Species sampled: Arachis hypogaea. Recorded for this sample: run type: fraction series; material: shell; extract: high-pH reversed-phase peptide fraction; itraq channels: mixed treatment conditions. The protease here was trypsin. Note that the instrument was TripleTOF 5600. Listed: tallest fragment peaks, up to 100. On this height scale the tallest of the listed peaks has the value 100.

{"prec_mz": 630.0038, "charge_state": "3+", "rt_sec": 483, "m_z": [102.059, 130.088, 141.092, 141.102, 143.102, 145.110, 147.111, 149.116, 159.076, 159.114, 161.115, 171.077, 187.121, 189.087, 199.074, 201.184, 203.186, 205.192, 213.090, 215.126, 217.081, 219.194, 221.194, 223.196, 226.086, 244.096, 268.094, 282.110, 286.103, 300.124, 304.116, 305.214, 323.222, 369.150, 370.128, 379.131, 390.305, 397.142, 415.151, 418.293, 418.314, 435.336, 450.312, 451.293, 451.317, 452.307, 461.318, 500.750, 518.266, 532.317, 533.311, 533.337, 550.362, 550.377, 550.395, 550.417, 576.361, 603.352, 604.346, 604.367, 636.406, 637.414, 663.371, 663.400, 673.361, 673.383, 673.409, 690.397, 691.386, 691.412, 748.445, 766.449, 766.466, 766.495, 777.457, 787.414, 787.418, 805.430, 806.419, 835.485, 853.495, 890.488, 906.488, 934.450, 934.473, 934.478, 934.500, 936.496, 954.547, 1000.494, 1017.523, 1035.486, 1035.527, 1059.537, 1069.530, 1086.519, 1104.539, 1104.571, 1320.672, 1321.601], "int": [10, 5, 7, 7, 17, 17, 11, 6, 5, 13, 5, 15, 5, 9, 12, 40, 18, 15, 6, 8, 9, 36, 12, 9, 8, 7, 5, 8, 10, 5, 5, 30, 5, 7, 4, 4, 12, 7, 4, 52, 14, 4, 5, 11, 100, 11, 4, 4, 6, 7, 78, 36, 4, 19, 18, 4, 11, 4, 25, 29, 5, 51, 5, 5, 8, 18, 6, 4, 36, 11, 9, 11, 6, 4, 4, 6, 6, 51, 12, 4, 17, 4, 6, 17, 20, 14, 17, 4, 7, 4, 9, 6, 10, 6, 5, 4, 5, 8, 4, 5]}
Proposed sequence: [+304.2054]-IDASNETSESVK[+304.2054]
P(correct): 99%
Mods: an iTRAQ 8-plex tag on the N-terminus and an iTRAQ 8-plex tag on K12; Molecular formula: C65[13C]14H134N20[15N]2O30; Bond coverage: 10 of 11; Species: Arachis hypogaea; Neutral mass: 1886.990 Da
Fragment matches:
y1 451.317
y2 550.395
y3 637.414
y4 766.466
y5 853.495
y6 954.547
b1 418.293
b3 604.367
b4 691.386
b5 805.430
b6 934.478
b7 1035.527
y4-18 748.445
y5-18 835.485
b4-18 673.383
b5-18 787.418
b7-18 1017.523
b8-18 1104.539
b10-17 1321.601
a1 390.305
a3 576.361
a4 663.400
a6 906.488
int(SES-18) 286.103
int(SES) 304.116
intact tag 305.214